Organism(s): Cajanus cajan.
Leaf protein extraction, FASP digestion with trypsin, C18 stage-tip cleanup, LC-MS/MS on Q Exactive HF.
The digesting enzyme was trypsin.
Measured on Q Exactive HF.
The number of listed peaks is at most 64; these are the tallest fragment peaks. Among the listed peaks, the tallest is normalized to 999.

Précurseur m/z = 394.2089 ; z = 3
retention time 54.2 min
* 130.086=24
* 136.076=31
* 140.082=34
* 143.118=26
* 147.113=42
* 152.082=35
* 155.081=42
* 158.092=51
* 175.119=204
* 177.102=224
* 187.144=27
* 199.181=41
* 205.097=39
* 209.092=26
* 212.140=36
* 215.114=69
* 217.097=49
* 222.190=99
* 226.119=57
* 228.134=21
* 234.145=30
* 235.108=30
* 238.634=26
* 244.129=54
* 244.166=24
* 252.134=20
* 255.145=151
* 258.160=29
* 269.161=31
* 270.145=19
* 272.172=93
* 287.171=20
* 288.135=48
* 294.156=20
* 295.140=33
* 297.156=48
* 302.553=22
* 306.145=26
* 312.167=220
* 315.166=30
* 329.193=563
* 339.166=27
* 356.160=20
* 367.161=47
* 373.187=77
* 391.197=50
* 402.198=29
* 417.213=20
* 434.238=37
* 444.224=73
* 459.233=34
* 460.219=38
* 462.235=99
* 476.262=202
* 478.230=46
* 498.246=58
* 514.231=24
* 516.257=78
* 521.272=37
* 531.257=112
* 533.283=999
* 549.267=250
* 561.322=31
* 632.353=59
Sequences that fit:
1. DKFSAVGFGPR | 99%
Monoisotopic mass: 1179.6037 Da | Precursor error: +1.0 ppm | Share of listed intensity explained: 76% | Backbone bonds with an ion: 9 of 10 | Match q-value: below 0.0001 | Taxon: Cajanus cajan
What each peak is:
mz,ion
155.081,int GP
158.092,y1-NH3
175.119,y1
177.102,int GF-CO
205.097,int GF
217.097,int FS-H2O
226.119,b2-H2O
228.134,int AVG
235.108,int FS
238.634,y4(2+)
244.129,b2
255.145,y2-NH3
272.172,y2
288.135,int FSA-H2O
306.145,int FSA
312.167,y3-NH3
315.166,int SAVG
329.193,y3
373.187,b3-H2O
391.197,b3
434.238,int KFSA
459.233,y4-NH3
460.219,b4-H2O
476.262,y4
478.230,b4
516.257,y5-NH3
521.272,a5
531.257,b5-H2O
533.283,y5
549.267,b5
632.353,y6